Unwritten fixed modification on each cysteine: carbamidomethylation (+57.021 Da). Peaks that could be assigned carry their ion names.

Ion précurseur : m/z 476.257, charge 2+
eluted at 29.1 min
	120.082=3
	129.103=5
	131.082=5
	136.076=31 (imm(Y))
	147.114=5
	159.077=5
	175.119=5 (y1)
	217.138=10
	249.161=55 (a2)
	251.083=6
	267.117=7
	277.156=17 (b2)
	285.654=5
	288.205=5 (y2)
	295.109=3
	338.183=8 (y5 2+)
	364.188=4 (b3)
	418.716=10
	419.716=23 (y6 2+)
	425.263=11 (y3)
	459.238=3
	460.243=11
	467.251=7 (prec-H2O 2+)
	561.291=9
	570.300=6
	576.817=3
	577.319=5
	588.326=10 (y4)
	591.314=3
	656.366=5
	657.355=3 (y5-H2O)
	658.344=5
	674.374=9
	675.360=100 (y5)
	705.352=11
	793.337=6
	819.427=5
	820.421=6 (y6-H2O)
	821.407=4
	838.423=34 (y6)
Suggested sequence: IYSYHLR
Estimated confidence: 99%
Calculated monoisotopic mass: 950.4974 Da; Intensity explained: 68%; Backbone bonds with an ion: 6 of 6; Source protein: E3 ubiquitin-protein ligase TRIM32 (TRIM32, Q13049); Taxon: Homo sapiens

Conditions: The sample material stems from Homo sapiens. The protease here was trypsin. The experiment used HCD for fragmentation.